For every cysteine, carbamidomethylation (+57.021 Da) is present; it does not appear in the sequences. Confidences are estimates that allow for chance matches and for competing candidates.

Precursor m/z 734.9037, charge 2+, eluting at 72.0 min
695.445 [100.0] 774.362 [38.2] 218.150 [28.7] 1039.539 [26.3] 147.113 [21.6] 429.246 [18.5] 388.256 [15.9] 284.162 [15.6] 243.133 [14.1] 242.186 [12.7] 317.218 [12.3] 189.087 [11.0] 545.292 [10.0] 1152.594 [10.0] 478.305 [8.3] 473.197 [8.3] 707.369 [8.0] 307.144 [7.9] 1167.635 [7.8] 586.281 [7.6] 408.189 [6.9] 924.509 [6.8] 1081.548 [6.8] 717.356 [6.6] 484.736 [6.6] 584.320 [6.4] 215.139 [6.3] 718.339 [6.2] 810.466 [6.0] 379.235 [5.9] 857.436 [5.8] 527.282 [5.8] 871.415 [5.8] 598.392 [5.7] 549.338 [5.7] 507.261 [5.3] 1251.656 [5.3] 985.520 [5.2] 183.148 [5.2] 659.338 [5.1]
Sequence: STLKDNDPPIAVAK
Confidence in the match: 0.99
Not ruled out: none in contention
Modified residues: none; Molecular formula: C64H109N17O22; Calculated mass: 1467.7933 Da; Intensity explained: 81%; Precursor neutral mass: 1467.793 Da; Termini: one end was not made by the enzyme; Residues whose order the peaks leave open: S1-T2
Ions assigned:
mz,ion
147.113,y1
189.087,b2
215.139,internal-TL
218.150,y2
242.186,internal-LK
284.162,b3-H2O
317.218,y3
379.235,internal-PPIA
388.256,y4
473.197,internal-KDND
478.305,internal-PPIAV
484.736,b9 2+
527.282,b5-H2O
545.292,b5
549.338,internal-PPIAVA
584.320,y11 2+
598.392,y6
659.338,b6
695.445,y7
774.362,b7
810.466,y8
871.415,b8
924.509,y9
1039.539,y10
1081.548,b10
1152.594,b11
1167.635,y11
1251.656,b12

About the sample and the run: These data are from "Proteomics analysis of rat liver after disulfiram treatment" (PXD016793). Sample species: Rattus norvegicus. Sample conditions: strain: Sprague-Dawley; material: liver; treatment: disulfiram; dose: 100 mg/kg body weight; medium: standard diet; time: 12 weeks. Digested with trypsin. Fragmentation by HCD; spectra measured on Q Exactive.